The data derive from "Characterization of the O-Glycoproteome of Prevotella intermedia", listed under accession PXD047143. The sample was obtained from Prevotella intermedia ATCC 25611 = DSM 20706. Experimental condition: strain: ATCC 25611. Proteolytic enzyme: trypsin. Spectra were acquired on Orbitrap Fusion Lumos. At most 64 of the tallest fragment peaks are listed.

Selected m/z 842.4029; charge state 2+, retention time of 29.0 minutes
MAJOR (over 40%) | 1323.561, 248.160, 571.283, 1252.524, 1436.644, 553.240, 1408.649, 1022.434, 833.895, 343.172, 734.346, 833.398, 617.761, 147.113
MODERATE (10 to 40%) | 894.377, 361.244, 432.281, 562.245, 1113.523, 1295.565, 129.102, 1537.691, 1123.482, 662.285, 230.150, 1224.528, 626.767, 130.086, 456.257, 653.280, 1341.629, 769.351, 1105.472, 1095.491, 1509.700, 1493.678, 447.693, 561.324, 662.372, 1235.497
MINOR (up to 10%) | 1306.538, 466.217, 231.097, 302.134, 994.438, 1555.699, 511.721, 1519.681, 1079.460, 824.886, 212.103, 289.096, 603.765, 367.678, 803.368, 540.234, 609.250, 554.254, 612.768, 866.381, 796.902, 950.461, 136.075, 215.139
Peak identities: y1-H2O 129.102; y1-NH3 130.086; immonium Y 136.075; y1 147.113; internal LT 215.139; y2-H2O 230.150; internal TE 231.097; y2 248.160; internal C[Carbamidomethyl]Q 289.096; internal TEA 302.134; b3 343.172; y3 361.244; y4 432.281; b7++ 447.693; b4 456.257; b8++ 511.721; b9-H2O++ 553.240; b5-NH3 554.254; y5 561.324; b9++ 562.245; b5 571.283; b10-H2O++ 617.761; b10++ 626.767; b11-H2O++ 653.280; b11++ 662.285; y6 662.372; b6 734.346; b13++ 769.351; p-H2O++ 833.398; p-NH3++ 833.895; a7 866.381; b7 894.377; y8 950.461; a8 994.438; b8 1022.434; a9 1095.491; b9-H2O 1105.472; y9 1113.523; b9 1123.482; a10 1224.528; b10-NH3 1235.497; b10 1252.524; a11 1295.565; b11-NH3 1306.538; b11 1323.561; y11 1341.629; a12 1408.649; b12 1436.644; y13-H2O 1509.700; b13-H2O 1519.681; b13 1537.691
Putative IDs:
- RADIDYC[Carbamidomethyl]QTEALTK: 0.99
Modifications: carbamidomethylation on C7 | Error: -1.3 ppm | Precursor neutral mass: 1682.791 Da | Order taken from the database: R1-D3